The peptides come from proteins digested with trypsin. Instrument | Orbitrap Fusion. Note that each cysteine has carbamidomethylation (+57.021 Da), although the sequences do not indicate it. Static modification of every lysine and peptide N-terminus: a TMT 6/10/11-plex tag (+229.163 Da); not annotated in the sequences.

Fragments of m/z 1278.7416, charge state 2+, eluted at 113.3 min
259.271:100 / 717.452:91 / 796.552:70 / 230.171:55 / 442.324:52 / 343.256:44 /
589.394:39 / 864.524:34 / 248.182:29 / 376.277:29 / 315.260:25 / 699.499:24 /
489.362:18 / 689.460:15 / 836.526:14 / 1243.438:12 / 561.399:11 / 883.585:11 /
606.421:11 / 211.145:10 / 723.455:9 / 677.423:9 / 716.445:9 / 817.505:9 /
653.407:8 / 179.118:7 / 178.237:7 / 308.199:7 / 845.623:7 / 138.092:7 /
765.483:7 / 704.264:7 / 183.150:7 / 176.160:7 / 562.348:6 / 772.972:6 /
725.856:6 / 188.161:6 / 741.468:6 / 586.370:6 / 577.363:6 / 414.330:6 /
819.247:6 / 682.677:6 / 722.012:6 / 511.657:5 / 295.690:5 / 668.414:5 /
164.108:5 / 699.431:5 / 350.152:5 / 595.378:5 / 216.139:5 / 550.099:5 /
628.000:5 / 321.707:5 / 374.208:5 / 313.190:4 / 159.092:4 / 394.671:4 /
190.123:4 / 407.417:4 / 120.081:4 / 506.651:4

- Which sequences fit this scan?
  IVFQFPLYWYSSPPLLK
Probability correct: 99%
Alternatives: none

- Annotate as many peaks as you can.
  717.45 (b4), 796.55 (y5), 230.17 (cleaved tag), 442.32 (b2), 343.26 (b1), 589.39 (b3), 864.52 (b5), 376.28 (y1), 315.26 (a1), 699.50 (y4), 489.36 (y2), 689.46 (a4), 836.53 (a5), 561.40 (a3), 883.59 (y6), 211.15 (internal-PL), 308.20 (internal-PPL), 183.15 (internal-PL-28), 414.33 (a2), 350.15 (internal-YW), 374.21 (internal-PLY), 159.09 (imm. W), 120.08 (imm. F)

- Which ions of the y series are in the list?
  y1, y2, y4, y5 and y6.

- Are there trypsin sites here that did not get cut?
  No.